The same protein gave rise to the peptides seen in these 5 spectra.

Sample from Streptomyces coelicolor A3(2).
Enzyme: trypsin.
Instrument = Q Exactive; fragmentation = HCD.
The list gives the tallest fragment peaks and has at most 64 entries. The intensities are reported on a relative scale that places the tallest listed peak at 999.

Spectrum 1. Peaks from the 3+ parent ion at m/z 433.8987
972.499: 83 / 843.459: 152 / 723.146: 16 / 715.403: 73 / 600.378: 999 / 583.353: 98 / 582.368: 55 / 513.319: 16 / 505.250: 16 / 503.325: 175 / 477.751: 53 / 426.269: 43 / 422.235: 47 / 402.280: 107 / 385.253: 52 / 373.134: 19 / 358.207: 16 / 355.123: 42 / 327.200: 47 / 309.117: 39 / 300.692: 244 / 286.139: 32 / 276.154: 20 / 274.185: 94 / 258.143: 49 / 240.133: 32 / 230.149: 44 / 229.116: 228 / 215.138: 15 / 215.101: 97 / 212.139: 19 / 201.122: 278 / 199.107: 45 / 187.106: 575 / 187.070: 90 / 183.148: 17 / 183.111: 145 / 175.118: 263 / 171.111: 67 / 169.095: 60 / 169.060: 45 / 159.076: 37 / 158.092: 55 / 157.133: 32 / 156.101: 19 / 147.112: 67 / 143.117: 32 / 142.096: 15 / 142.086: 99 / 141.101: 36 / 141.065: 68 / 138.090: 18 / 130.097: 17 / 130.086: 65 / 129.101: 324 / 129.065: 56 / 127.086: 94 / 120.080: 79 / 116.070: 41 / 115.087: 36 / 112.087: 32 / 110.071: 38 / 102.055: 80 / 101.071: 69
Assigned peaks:
y1 +R: 175.118
y2 +V: 274.185
y3 +K: 402.280
y4 +T: 503.325
y5 +P: 600.378
y5++: 300.692
y6 +D: 715.403
y6++: 358.207
y8 +GA: 843.459
y8++: 422.235
y9 +E: 972.499
b2 +ID: 229.116
y1-NH3: 158.092
y3-NH3: 385.253
y5-H2O: 582.368
y5-NH3: 583.353
y9-H2O++: 477.751
a2: 201.122
int GA-CO: 101.071
int GA: 129.065
int EG-CO: 159.076
int EG-H2O: 169.060
int PT-CO: 171.111
int EG: 187.070
int DV-CO: 187.106
int PT: 199.107
int TK-H2O: 212.139
int DV: 215.101
int TK: 230.149
int VEG: 286.139
int PTK: 327.200
int EGAD: 373.134
int PTKV: 426.269
immonium E: 102.055
immonium R-NH3: 112.087
Top candidate: IDVEGADPTKVR
Probability: 0.99
Alternatives: n/a

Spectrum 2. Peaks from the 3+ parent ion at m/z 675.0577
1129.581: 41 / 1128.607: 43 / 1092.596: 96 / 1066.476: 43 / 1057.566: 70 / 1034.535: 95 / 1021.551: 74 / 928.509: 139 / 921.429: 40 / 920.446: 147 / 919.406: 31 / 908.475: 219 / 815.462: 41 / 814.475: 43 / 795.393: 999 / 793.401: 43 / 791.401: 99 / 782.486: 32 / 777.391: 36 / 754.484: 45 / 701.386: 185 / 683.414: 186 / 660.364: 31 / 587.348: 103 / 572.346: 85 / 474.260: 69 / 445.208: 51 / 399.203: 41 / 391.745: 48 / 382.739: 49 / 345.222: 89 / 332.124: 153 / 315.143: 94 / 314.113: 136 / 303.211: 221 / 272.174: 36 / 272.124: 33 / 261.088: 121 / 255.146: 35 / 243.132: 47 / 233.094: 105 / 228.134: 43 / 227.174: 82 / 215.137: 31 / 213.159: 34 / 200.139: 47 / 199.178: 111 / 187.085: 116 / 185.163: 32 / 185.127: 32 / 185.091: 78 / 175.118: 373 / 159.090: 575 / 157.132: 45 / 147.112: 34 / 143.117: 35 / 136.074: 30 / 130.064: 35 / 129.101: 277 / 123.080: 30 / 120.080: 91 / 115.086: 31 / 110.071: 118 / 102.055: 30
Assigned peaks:
y1 +R: 175.118
y3 +GL: 345.222
y4 +E: 474.260
y5 +I: 587.348
y6 +N: 701.386
y7 +L: 814.475
y8 +N: 928.509
y9 +E: 1057.566
y10 +A: 1128.607
b2 +LL: 227.174
b6: 683.414
b7 +V: 782.486
b7++: 391.745
b7-H2O++: 382.739
a2: 199.178
a7: 754.484
immonium E: 102.055
Top candidate: LLRDGKVIAENLNIEGLR
Probability: 0.99
Alternatives: n/a

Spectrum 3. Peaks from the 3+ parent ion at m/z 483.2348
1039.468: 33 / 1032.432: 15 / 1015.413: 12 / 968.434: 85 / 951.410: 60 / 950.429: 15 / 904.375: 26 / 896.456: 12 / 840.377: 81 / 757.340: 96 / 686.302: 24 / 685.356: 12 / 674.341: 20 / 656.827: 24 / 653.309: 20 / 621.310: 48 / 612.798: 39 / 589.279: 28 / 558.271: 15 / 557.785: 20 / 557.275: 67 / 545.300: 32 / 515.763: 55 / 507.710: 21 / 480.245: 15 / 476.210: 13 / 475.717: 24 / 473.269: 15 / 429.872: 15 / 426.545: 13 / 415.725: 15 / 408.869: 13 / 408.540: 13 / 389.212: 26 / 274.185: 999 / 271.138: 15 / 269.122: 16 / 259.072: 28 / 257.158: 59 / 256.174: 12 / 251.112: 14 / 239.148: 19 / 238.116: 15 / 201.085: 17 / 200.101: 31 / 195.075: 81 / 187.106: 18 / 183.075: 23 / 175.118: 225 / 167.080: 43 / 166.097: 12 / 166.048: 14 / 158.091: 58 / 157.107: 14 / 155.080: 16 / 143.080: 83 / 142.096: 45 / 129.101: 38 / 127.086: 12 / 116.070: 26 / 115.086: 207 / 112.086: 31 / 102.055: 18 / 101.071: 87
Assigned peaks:
y1 +R: 175.118
y2 +V: 274.185
y3 +D: 389.212
y5 +GV: 545.300
y6 +E: 674.341
y7++ +R: 415.725
y8++ +E: 480.245
y9++ +A: 515.763
y10++ +M(+15.99): 589.279
y11++ +Q: 653.309
b2 +AA: 143.080
b3 +Q: 271.138
y1-H2O: 157.107
y1-NH3: 158.091
y2-H2O: 256.174
y2-NH3: 257.158
y11-CH4SO++: 621.310
a2: 115.086
int AE-H2O: 183.075
int AQ: 200.101
int AE: 201.085
immonium Q: 101.071
immonium E: 102.055
immonium R-NH3: 112.086
Top candidate: AAQM(+15.99)AEREGVDVR
Probability: 0.99
Alternatives: n/a

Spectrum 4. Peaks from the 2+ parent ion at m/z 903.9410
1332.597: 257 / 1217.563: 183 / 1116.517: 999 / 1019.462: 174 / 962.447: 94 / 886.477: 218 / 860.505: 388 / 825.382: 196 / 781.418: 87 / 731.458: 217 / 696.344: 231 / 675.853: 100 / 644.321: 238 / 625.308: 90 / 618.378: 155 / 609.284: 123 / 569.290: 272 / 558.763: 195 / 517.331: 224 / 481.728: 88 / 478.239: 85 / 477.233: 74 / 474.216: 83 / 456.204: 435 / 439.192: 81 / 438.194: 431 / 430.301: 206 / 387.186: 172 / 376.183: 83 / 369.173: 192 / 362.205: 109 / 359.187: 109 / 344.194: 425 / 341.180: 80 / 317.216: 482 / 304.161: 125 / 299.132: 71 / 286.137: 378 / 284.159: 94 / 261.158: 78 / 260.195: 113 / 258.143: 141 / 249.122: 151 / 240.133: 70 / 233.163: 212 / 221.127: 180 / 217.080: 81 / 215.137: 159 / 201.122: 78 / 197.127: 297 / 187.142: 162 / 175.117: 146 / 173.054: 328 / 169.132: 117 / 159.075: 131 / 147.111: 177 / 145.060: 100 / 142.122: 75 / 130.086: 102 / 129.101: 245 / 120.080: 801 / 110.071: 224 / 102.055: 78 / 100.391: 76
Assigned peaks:
y1 +R: 175.117
y4 +TAM: 478.239
y5 +F: 625.308
y6 +A: 696.344
y7 +E: 825.382
y8 +H: 962.447
y8++: 481.728
y9 +G: 1019.462
y10 +P: 1116.517
y10++: 558.763
y11 +T: 1217.563
y11++: 609.284
y12 +D: 1332.597
b2 +IT: 215.137
b3 +F: 362.205
b2-H2O: 197.127
b3-H2O: 344.194
a2: 187.142
int DT: 217.080
int TF-CO: 221.127
int FI-CO: 233.163
int TF: 249.122
int FI: 261.158
int FID: 376.183
int TFID: 477.233
immonium E: 102.055
immonium H: 110.071
immonium F: 120.080
Top candidate: ITFIDTPGHEAFTAMR
Probability: 0.99
Alternatives: n/a

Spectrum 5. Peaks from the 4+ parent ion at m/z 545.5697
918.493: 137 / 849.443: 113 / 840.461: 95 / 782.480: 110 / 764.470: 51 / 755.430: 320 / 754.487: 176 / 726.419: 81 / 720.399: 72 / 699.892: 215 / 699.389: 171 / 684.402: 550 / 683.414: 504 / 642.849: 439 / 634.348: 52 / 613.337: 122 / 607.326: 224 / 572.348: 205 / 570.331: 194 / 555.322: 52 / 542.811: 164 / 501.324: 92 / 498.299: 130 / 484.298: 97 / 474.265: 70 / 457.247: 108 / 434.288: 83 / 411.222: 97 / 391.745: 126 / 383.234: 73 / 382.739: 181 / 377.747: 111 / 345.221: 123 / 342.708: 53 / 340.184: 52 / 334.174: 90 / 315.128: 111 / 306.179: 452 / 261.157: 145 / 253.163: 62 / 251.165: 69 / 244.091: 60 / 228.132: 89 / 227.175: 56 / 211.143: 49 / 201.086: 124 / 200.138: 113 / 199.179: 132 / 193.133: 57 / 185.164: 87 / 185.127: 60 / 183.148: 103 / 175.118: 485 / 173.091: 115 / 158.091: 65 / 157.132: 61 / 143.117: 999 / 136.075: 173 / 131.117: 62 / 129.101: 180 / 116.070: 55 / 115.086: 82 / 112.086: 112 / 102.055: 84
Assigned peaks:
y1 +R: 175.118
y4 +GLR: 501.324
y4++: 251.165
y9++: 542.811
y10++ +E: 607.326
y11++ +A: 642.849
y12++ +I: 699.389
b2 +LL: 227.175
b4 +RD: 498.299
b5 +G: 555.322
b6 +K: 683.414
b7 +V: 782.480
b7++: 391.745
y1-NH3: 158.091
y4-NH3: 484.298
y5-NH3: 613.337
y6-NH3: 726.419
y7-NH3: 840.461
b7-H2O: 764.470
b7-H2O++: 382.739
b7-NH3++: 383.234
a2: 199.179
a7: 754.487
int AEN: 315.128
int RDGK: 457.247
immonium E: 102.055
immonium R-NH3: 112.086
y12++ iso1: 699.892
Top candidate: LLRDGKVIAENLNIEGLRR
Probability: 0.99
Alternatives: n/a

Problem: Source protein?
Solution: Translation initiation factor IF-2 (infB, Q8CJQ8).

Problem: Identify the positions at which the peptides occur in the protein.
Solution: ITFIDTPGHEAFTAMR (581-596), IDVEGADPTKVR (641-652), AAQMAEREGVDVR (898-910), LLRDGKVIAENLNIEGLR (974-991), LLRDGKVIAENLNIEGLRR (974-992).

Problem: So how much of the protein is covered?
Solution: 60 of 1033 residues, which is 6%.